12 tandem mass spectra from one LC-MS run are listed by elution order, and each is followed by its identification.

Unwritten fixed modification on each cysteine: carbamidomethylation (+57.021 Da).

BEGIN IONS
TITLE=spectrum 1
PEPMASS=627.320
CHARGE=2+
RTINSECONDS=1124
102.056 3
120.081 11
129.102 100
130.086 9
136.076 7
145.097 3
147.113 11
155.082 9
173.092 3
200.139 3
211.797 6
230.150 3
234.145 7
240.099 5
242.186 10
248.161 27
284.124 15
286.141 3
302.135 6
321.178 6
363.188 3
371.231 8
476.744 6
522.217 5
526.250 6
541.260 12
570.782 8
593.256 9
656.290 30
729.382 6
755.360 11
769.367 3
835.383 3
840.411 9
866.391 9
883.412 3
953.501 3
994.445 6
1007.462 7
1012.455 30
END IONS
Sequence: LKEQVDGYSSK (0.99)
Peak identities: y_1 at 147.113 | y_2 at 234.145 | y_3 at 321.178 | y_5 at 541.260 | y_6 at 656.290 | y_7 at 755.360 | y_8 at 883.412 | y_9 at 1012.455 | y_10++ at 570.782 | b_2 at 242.186 | b_3 at 371.231 | y_1-H2O at 129.102 | y_1-NH3 at 130.086 | y_8-NH3 at 866.391 | y_9-H2O at 994.445 | E immonium at 102.056 | Y immonium at 136.076

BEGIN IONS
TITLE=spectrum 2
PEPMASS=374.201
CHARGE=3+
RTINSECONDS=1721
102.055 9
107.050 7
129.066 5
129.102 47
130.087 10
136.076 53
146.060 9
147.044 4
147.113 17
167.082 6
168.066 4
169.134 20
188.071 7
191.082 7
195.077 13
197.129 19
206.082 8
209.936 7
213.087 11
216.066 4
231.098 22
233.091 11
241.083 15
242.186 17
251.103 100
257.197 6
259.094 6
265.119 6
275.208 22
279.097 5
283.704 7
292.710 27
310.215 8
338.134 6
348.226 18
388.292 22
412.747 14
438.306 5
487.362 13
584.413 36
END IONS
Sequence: DYEEPVIKK (0.99)
Peak identities: y_1 at 147.113 | y_2 at 275.208 | y_3 at 388.292 | y_4 at 487.362 | y_5 at 584.413 | y_5++ at 292.710 | b_2 at 279.097 | y_1-H2O at 129.102 | y_1-NH3 at 130.087 | y_2-H2O at 257.197 | y_6-H2O++ at 348.226 | y_7-H2O++ at 412.747 | a_2 at 251.103 | internal PV-CO at 169.134 | internal PV at 197.129 | internal EE-CO at 231.098 | internal EE-H2O at 241.083 | internal IK at 242.186 | internal EE at 259.094 | internal PVI at 310.215 | internal PVIK at 438.306 | E immonium at 102.055 | Y immonium at 136.076

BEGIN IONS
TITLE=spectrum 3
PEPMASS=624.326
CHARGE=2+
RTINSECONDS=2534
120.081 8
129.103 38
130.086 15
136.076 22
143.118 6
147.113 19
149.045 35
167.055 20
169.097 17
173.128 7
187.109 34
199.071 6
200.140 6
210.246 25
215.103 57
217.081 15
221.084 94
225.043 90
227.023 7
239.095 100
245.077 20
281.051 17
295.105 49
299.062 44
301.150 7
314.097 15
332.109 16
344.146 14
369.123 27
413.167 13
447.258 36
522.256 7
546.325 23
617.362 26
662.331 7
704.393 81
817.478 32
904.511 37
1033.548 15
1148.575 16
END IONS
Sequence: VDESLSAVSNVK (0.99)
Peak identities: y_1 at 147.113 | y_4 at 447.258 | y_5 at 546.325 | y_6 at 617.362 | y_7 at 704.393 | y_8 at 817.478 | y_9 at 904.511 | y_10 at 1033.548 | y_11 at 1148.575 | b_2 at 215.103 | b_3 at 344.146 | y_1-H2O at 129.103 | y_1-NH3 at 130.086 | b_4-H2O at 413.167 | a_2 at 187.109 | internal VSN at 301.150 | internal DES-H2O at 314.097 | internal DES at 332.109

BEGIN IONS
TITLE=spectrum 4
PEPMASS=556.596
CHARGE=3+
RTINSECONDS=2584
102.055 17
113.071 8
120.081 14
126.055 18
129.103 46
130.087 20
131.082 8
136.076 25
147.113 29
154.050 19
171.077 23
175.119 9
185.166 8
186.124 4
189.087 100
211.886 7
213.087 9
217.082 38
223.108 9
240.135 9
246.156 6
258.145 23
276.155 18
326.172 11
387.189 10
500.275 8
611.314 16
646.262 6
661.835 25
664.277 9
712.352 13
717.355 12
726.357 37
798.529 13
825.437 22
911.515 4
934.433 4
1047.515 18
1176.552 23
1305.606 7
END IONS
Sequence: SEETSMLRSELEEK (0.90)
Peak identities: y_1 at 147.113 | y_2 at 276.155 | y_10++ at 611.314 | y_11++ at 661.835 | y_12++ at 726.357 | b_2 at 217.082 | b_8 at 934.433 | y_1-H2O at 129.103 | y_1-NH3 at 130.087 | y_2-H2O at 258.145 | y_3-H2O at 387.189 | y_4-H2O at 500.275 | y_12-H2O++ at 717.355 | a_2 at 189.087 | E immonium at 102.055

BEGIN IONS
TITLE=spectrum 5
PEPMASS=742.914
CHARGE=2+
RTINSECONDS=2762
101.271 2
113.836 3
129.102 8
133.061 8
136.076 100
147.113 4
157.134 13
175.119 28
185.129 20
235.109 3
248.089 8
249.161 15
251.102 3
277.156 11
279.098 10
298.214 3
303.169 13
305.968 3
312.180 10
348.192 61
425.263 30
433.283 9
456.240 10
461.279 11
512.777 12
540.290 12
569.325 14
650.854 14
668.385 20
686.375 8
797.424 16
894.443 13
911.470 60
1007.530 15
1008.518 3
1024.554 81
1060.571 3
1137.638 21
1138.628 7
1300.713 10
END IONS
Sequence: LAYILNEKDLHR (0.99)
Peak identities: y_1 at 175.119 | y_2 at 312.180 | y_3 at 425.263 | y_4 at 540.290 | y_5 at 668.385 | y_6 at 797.424 | y_7 at 911.470 | y_7++ at 456.240 | y_8 at 1024.554 | y_8++ at 512.777 | y_9 at 1137.638 | y_9++ at 569.325 | y_10 at 1300.713 | y_10++ at 650.854 | y_11++ at 686.375 | b_2 at 185.129 | b_3 at 348.192 | b_4 at 461.279 | b_9 at 1060.571 | y_7-NH3 at 894.443 | y_8-NH3 at 1007.530 | a_2 at 157.134 | a_4 at 433.283 | internal AY at 235.109 | internal YI-CO at 249.161 | internal YI at 277.156 | Y immonium at 136.076

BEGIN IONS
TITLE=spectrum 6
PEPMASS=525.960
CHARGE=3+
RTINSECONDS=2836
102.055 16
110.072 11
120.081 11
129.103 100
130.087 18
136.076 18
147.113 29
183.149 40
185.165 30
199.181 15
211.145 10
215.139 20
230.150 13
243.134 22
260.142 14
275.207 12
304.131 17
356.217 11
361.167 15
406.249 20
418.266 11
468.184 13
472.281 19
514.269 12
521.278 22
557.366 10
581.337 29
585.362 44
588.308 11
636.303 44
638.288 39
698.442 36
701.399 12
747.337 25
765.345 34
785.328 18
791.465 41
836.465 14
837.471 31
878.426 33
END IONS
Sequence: TKELIILEDDMKK (0.99)
Peak identities: y_1 at 147.113 | y_2 at 275.207 | y_3 at 406.249 | y_4 at 521.278 | y_5 at 636.303 | y_6 at 765.345 | y_7 at 878.426 | b_2 at 230.150 | b_4 at 472.281 | b_5 at 585.362 | b_6 at 698.442 | y_1-H2O at 129.103 | y_1-NH3 at 130.087 | y_6-H2O at 747.337 | a_5 at 557.366 | internal ELI at 356.217 | E immonium at 102.055

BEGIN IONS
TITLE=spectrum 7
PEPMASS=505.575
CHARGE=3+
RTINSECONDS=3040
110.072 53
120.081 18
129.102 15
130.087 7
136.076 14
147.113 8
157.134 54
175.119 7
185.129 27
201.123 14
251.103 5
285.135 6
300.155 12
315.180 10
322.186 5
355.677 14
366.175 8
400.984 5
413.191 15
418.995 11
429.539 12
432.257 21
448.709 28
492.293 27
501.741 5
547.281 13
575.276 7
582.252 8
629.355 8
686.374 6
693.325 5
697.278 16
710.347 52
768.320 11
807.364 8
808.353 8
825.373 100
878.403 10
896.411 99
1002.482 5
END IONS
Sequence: DIHFDNSGHGIFR (0.99)
Peak identities: y_1 at 175.119 | y_2 at 322.186 | y_4 at 492.293 | y_5 at 629.355 | y_5++ at 315.180 | y_6 at 686.374 | y_9 at 1002.482 | y_9++ at 501.741 | y_10++ at 575.276 | y_11+++ at 429.539 | b_3 at 366.175 | a_2 at 201.123 | H immonium at 110.072 | F immonium at 120.081

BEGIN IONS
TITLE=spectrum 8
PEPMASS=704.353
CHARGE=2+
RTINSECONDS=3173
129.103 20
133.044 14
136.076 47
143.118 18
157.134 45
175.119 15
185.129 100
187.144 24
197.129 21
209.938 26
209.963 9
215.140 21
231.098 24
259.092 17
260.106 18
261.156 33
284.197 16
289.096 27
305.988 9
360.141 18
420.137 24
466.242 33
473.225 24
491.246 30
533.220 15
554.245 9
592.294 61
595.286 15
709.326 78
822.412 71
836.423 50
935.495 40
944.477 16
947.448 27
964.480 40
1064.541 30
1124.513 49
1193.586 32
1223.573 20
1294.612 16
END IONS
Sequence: IAVCQMITTENK (0.99)
Peak identities: y_2 at 261.156 | y_4 at 491.246 | y_5 at 592.294 | y_7 at 836.423 | y_8 at 964.480 | y_9 at 1124.513 | y_10 at 1223.573 | y_11 at 1294.612 | b_2 at 185.129 | b_3 at 284.197 | y_1-H2O at 129.103 | y_8-NH3 at 947.448 | y_9-NH3++ at 554.245 | a_2 at 157.134 | internal IT-CO at 187.144 | internal IT-H2O at 197.129 | internal IT at 215.140 | internal TE at 231.098 | internal VC at 260.106 | internal CQ at 289.096 | internal CQM at 420.137 | internal CQMI at 533.220 | C(cam) immonium at 133.044

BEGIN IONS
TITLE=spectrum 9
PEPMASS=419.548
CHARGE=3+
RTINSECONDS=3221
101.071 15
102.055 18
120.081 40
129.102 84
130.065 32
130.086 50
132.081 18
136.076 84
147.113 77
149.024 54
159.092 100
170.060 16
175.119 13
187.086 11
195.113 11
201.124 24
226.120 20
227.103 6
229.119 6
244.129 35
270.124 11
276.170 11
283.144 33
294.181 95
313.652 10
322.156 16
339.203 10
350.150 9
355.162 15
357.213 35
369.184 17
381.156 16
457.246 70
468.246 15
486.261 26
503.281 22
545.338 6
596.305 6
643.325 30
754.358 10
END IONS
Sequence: KDLEQWYFK (0.99)
Peak identities: y_1 at 147.113 | y_2 at 294.181 | y_3 at 457.246 | y_4 at 643.325 | b_2 at 244.129 | b_3 at 357.213 | b_4 at 486.261 | y_1-H2O at 129.102 | y_1-NH3 at 130.086 | y_2-H2O at 276.170 | y_4-NH3++ at 313.652 | y_5-NH3 at 754.358 | b_2-H2O at 226.120 | b_2-NH3 at 227.103 | b_3-H2O at 339.203 | b_4-H2O at 468.246 | b_5-H2O at 596.305 | internal DL-CO at 201.124 | internal DL at 229.119 | internal WY-CO at 322.156 | internal WY at 350.150 | Q immonium at 101.071 | E immonium at 102.055 | F immonium at 120.081 | Y immonium at 136.076 | W immonium at 159.092

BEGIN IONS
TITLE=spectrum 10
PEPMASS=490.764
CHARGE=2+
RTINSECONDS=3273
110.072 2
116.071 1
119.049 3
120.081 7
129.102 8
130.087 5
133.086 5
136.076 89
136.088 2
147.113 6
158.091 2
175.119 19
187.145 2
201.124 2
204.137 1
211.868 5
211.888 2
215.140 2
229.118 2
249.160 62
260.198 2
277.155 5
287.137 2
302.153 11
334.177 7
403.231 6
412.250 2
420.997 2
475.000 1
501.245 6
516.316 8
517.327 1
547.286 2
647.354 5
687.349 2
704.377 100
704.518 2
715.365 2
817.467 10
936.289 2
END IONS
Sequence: YIGMLVER (0.99)
Peak identities: y_1 at 175.119 | y_3 at 403.231 | y_4 at 516.316 | y_5 at 647.354 | y_6 at 704.377 | y_7 at 817.467 | b_2 at 277.155 | b_3 at 334.177 | y_1-NH3 at 158.091 | y_2-NH3 at 287.137 | y_6-NH3 at 687.349 | a_2 at 249.160 | internal VE-CO at 201.124 | internal VE at 229.118 | internal IGM at 302.153 | Y immonium at 136.076

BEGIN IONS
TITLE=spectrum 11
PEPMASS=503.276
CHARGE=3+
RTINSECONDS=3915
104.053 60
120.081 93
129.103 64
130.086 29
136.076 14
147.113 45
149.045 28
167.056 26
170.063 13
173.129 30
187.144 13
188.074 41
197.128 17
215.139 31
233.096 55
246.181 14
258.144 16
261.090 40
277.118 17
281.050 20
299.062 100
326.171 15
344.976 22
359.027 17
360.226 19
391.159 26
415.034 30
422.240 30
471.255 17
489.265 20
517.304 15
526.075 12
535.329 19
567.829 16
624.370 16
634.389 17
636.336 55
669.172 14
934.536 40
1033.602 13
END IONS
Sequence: MELTVGDKVIFQK (0.99)
Peak identities: y_1 at 147.113 | y_3 at 422.240 | y_4 at 535.329 | y_5 at 634.389 | y_8 at 934.536 | y_9 at 1033.602 | y_9++ at 517.304 | y_10++ at 567.829 | y_11++ at 624.370 | b_2 at 261.090 | y_1-H2O at 129.103 | y_1-NH3 at 130.086 | y_2-NH3 at 258.144 | a_2 at 233.096 | internal LT-CO at 187.144 | internal LT-H2O at 197.128 | internal LT at 215.139 | internal VIF at 360.226 | M immonium at 104.053 | F immonium at 120.081

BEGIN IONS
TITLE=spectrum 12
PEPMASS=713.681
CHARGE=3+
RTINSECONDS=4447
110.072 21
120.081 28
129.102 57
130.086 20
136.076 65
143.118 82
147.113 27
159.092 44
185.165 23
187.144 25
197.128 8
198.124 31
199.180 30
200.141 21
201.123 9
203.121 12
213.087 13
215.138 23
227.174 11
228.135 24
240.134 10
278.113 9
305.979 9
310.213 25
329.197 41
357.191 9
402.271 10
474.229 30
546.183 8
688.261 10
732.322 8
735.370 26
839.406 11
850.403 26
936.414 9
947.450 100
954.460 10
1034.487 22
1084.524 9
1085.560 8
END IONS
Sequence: LTIINDSYNASPDSMDAALK (0.90)
Peak identities: y_1 at 147.113 | y_4 at 402.271 | y_7 at 735.370 | y_8 at 850.403 | y_9 at 947.450 | y_9++ at 474.229 | y_10 at 1034.487 | b_2 at 215.138 | y_1-H2O at 129.102 | y_1-NH3 at 130.086 | b_2-H2O at 197.128 | b_3-H2O at 310.213 | a_2 at 187.144 | internal II-CO at 199.180 | internal IN-CO at 200.141 | internal PD at 213.087 | internal II at 227.174 | internal IN at 228.135 | internal YN at 278.113 | internal PDSMD at 546.183 | Y immonium at 136.076

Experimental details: Species sampled: Clostridioides difficile 630. Sample conditions: strain: 630; material: spores; extract: total spore proteins, urea 8 M. The peptides result from digestion with trypsin. Instrument and fragmentation method: Q Exactive HF, HCD.